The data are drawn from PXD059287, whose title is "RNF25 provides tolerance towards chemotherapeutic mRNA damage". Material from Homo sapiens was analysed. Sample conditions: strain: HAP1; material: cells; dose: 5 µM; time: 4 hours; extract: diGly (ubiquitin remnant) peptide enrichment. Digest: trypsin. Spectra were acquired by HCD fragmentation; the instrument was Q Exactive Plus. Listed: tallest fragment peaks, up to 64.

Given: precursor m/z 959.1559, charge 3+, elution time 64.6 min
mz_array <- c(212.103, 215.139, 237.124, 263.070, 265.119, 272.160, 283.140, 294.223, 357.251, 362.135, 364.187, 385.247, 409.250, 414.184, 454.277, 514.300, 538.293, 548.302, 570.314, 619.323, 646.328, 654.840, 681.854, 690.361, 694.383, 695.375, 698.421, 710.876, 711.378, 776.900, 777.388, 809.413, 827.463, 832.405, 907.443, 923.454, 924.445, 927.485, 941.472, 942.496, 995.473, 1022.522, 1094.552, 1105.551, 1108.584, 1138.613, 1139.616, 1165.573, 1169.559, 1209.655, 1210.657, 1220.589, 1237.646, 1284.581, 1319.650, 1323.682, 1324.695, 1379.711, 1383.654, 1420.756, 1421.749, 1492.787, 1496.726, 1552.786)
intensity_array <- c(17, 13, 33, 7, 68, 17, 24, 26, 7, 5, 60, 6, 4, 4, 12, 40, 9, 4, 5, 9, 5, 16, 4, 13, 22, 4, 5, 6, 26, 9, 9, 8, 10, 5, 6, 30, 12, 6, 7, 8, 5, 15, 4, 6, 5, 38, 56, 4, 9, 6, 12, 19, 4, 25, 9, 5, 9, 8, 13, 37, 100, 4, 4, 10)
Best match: TLGLYGK(+4)DQQEAALVDM(ox)VNDGVEDLR(+6) [very strong, 99%]
Chemical formula: C115[13C]6H193[2H]4N33O45S | Cleavages seen: 17 of 25 | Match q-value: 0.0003 | Taxon: Homo sapiens | Residues whose order the peaks leave open: T1-L2, Y5-Q10, G21-V22, L25-R26
Annotation: 294.223 -> y2; 409.250 -> y3; 538.293 -> y4; 694.383 -> y6; 809.413 -> y7; 923.454 -> y8; 1022.522 -> y9; 1169.559 -> y10; 1284.581 -> y11; 1383.654 -> y12; 1496.726 -> y13; 215.139 -> b2; 272.160 -> b3; 385.247 -> b4; 1108.584 -> b10; 1237.646 -> b11; 619.323 -> b11++; 654.840 -> b12++; 1379.711 -> b13; 690.361 -> b13++; 1492.787 -> b14; 1220.589 -> y11-CH4SO; 1319.650 -> y12-CH4SO; 646.328 -> b12-NH3++; 357.251 -> a4